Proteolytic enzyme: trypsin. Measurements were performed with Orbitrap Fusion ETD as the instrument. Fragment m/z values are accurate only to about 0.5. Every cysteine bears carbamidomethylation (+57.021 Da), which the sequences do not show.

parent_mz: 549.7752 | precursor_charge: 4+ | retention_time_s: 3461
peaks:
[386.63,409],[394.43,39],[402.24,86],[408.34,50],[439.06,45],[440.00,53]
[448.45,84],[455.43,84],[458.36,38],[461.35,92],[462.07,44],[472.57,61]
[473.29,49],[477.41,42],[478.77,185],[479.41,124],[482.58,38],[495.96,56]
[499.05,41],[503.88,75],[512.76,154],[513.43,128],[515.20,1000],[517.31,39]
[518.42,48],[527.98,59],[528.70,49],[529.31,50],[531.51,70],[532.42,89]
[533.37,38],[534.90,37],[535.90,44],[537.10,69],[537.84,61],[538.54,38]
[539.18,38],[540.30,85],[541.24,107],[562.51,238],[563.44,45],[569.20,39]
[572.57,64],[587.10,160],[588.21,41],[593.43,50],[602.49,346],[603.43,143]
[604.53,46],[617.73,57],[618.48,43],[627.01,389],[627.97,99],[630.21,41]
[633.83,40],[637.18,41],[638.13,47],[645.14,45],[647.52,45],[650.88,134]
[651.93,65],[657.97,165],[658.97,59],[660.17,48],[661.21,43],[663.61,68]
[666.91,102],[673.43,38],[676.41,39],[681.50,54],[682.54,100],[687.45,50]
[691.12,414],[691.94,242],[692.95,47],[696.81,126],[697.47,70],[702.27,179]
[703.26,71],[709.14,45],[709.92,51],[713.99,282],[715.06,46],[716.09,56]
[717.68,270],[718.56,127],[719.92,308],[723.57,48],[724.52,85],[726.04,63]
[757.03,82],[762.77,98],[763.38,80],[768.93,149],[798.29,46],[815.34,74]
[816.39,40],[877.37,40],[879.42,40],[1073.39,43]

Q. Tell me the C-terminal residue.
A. That is arginine (R).

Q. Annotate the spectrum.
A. y4 at 517.31 | y7 2+ +QHI at 448.45 | y8 2+ +E at 512.76 | y9 2+ +V at 562.51 | y10 2+ +E at 627.01 | y11 2+ +E at 691.12 | y11 3+ at 461.35 | b4 at 458.36 | b6 +ED at 702.27 | b7 +I at 815.34 | b9 +EE at 1073.39 | y11-H2O 2+ at 682.54 | b10 2+ or b5 at 587.10 | b6 13C at 703.26 | b7 13C at 816.39

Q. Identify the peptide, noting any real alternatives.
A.
* LENTEDIEEVEQHIQTIR (very high, 99%)

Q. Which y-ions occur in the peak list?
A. y4, y7, y8, y9, y10 and y11.

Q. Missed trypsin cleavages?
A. Count: 0.